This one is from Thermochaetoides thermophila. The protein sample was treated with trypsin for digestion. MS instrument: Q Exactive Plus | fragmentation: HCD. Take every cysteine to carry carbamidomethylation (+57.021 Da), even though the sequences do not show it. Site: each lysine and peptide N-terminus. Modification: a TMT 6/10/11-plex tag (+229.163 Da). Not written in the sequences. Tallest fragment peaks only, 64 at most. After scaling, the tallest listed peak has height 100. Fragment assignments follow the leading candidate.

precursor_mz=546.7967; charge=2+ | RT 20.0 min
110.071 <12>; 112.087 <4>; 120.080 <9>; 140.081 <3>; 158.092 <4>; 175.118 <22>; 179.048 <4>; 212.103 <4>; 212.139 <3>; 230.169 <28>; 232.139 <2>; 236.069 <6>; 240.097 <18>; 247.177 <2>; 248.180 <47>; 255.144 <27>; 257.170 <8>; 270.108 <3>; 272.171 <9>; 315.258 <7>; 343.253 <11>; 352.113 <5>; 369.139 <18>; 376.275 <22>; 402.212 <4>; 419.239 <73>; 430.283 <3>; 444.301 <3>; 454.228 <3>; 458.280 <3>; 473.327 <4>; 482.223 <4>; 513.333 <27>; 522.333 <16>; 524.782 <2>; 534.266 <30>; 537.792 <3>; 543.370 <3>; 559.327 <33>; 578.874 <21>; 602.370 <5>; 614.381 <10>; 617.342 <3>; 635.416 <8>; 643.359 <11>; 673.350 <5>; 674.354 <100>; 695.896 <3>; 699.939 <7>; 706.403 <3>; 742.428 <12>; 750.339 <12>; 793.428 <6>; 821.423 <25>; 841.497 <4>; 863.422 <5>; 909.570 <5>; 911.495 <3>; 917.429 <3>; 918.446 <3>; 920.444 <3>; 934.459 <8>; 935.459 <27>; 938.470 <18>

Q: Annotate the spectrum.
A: 175.118 y1; 272.171 y2; 419.239 y3; 534.266 y4; 750.339 y6; 343.253 b1; 444.301 b2; 559.327 b3; 674.354 b4; 821.423 b5; 158.092 y1-NH3; 255.144 y2-NH3; 402.212 y3-NH3; 315.258 a1; 793.428 a5; 537.792 prec-H2O²⁺; 112.087 imm(R-NH3); 120.080 imm(F); 230.169 whole tag

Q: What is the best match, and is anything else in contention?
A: ITDDFPR (99%)

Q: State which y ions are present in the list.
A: y1, y2, y3, y4 and y6.

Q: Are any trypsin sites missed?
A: No, none.

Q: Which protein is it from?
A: Transcription factor BYE1 (CTHT_0064100, G0SEK8, Chaetomium thermophilum), residues 430 to 436.